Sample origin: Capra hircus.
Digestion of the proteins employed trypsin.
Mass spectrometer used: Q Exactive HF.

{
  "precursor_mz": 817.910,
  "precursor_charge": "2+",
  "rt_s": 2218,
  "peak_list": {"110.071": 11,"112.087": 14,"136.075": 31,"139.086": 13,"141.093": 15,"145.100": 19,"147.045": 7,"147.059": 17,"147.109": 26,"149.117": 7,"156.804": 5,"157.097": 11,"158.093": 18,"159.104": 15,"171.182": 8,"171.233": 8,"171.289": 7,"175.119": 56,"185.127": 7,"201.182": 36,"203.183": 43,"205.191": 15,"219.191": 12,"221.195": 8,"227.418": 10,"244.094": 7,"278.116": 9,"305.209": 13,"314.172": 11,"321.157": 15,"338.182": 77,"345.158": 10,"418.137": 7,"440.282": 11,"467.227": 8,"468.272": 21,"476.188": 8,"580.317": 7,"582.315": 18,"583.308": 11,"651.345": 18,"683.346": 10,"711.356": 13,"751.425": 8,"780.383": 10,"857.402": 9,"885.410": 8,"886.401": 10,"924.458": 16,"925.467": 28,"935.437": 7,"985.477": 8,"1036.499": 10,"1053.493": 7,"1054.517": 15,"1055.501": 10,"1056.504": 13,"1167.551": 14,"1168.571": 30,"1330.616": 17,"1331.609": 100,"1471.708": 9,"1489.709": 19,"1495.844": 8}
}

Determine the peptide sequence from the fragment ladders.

Precursor m/z 817.910 at 2+ works out to 1633.805 Da neutral mass.

Take water plus a proton (19.018) as the start and read the y series from the C-terminus:
y1 175.119: +156.101 = R
y2 338.182: +163.063 = Y
y3 467.227: +129.045 = E
y4 580.317: +113.090 = L/I
y5 651.345: +71.028 = A
y7 924.458: +273.113 = a gap that may be C(+57.02) + L/I, or S + W (this step gives no order)
y8 1053.493: +129.035 = E
y9 1167.551: +114.058 = N
MH+ minus the last y ion: 467.26 = Y with the terminal +304.21

b series, read from the N-terminus, beginning at a proton (1.007):
b1 468.272: +467.265 = Y with the terminal +304.21
b2 582.315: +114.043 = N
b3 711.356: +129.041 = E
b? 885.410: +174.054 = tentatively S + S
b? 1055.501: +170.091 = a gap that may be A + V, or G + L/I (this step gives no order)

Across the two ladders, b 885.410 to the complement of y 651.345: 99.06 = V

What the steps support is (+304.21)-YNE<174.054>VALEYR; they leave the rest open. L stands for leucine or isoleucine, which have the same mass.

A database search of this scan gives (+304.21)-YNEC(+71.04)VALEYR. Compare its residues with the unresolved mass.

C(+71.04) accounts for the 174.054 gap (calc. 174.046).
Whole peptide: calculated 1633.808 Da, measured 1633.805.

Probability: 90%
Peak labels: 175.12 (y1), 338.18 (y2), 467.23 (y3), 580.32 (y4), 651.35 (y5), 924.46 (y7), 1053.49 (y8), 1167.55 (y9), 468.27 (b1), 582.32 (b2), 711.36 (b3), 885.41 (b4), 1055.50 (b6), 158.09 (y1-NH3), 321.16 (y2-NH3), 440.28 (a1), 314.17 (int(ALE)), 345.16 (int(C(+71.04)VA)), 418.14 (int(NEC(+71.04))), 112.09 (Imm-R-NH3), 136.08 (Imm-Y), 1056.50 (b6 M+1)